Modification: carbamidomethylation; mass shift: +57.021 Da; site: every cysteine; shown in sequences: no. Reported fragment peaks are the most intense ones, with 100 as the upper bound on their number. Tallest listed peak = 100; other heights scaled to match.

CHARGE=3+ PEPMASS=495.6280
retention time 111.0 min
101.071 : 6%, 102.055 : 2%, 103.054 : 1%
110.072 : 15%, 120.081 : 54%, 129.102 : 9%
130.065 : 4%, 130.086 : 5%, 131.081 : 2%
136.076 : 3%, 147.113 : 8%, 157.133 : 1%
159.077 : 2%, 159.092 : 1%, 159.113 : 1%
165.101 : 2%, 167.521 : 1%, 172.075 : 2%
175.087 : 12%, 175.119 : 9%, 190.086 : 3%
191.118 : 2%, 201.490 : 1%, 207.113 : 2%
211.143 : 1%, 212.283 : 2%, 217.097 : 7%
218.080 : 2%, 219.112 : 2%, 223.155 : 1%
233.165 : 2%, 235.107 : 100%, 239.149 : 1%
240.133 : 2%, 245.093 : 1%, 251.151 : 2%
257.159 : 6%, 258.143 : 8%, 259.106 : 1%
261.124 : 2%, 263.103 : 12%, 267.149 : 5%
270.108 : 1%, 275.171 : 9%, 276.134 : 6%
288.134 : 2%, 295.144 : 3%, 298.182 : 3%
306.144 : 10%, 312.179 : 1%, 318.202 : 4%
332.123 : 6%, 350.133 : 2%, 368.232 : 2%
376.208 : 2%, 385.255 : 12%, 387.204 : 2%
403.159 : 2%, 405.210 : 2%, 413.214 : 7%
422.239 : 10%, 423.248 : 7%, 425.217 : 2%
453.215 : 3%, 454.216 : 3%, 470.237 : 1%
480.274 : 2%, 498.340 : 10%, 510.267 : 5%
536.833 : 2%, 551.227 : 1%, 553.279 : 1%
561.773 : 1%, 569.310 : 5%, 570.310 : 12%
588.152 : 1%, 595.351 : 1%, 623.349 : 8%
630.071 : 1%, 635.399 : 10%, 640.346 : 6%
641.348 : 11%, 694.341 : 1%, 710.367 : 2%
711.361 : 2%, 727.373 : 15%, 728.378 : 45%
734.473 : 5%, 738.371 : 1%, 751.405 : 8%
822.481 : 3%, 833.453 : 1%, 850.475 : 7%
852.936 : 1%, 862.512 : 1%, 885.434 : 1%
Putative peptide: [Formyl]-LRDPLQVHLPLR
How sure: 55%
Close rivals: none
Measured neutral mass: 1483.862 Da
Annotated peaks:
| m/z | ion |
|---|---|
| 101.071 | Imm-Q |
| 110.072 | Imm-H |
| 175.119 | y1 |
| 207.113 | b3 2+ |
| 312.179 | b5 2+ |
| 318.202 | y5 2+ |
| 368.232 | y3-NH3 |
| 376.208 | b6 2+ |
| 385.255 | y3 |
| 413.214 | b3 |
| 423.248 | y7-NH3 2+ |
| 498.340 | y4 |
| 510.267 | b4 |
| 536.833 | y9 2+ |
| 595.351 | a5 |
| 623.349 | b5 |
| 635.399 | y5 |
| 734.473 | y6 |
| 751.405 | b6 |
| 822.481 | a7 |
| 833.453 | b7-NH3 |
| 850.475 | b7 |

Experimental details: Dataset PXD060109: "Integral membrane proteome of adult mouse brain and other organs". The sample derives from Mus musculus. Conditions of this sample: genotype: wild type; material: forebrain; extract: integral membrane fraction (carbonate-extracted); time: adult. Digested with trypsin.